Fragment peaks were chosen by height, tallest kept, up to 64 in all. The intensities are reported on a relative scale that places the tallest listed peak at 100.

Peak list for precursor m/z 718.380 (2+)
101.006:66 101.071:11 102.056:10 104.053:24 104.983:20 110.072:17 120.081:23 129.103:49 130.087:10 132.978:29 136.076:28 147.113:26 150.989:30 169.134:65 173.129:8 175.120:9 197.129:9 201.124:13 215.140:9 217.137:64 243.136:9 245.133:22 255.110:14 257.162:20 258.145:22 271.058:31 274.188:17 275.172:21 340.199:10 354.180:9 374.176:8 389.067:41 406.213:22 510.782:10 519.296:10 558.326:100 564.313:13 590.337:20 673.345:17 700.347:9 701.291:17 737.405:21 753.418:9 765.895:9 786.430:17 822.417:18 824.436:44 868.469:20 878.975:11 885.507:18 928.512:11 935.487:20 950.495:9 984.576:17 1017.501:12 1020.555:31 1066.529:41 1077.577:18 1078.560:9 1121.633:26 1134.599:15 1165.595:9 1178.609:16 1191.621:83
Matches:
1) LMGGGPVSFAIMQK [99%]
Modified residues: none | Molecular formula: C64H106N16O17S2 | Calculated monoisotopic mass: 1434.7363 Da | Bonds covered: 11 of 13 | Protein's organism: Methanococcus maripaludis | Measured neutral mass: 1434.745 Da
Fragment assignments: immonium Q at 101.071, immonium M at 104.053, immonium F at 120.081, y1-H2O at 129.103, y1-NH3 at 130.087, y1 at 147.113, a2 at 217.137, b2 at 245.133, y2-H2O at 257.162, y2-NH3 at 258.145, y2 at 275.172, y3 at 406.213, y9^2+ at 510.782, y4 at 519.296, y5 at 590.337, y6 at 737.405, y7 at 824.436, y9 at 1020.555, y10 at 1077.577, y11 at 1134.599, y12 at 1191.621

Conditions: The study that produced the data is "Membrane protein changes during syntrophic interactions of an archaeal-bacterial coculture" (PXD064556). Species listed for the study: Nitratidesulfovibrio vulgaris str. Hildenborough and Methanococcus maripaludis S2. Experimental condition: treatment: monoculture; material: whole cells; medium: CCMA medium, anaerobic, 37 °C; time: stationary phase. Digest: trypsin. Fragmentation was carried out by HCD, with Orbitrap Exploris 480 as the instrument.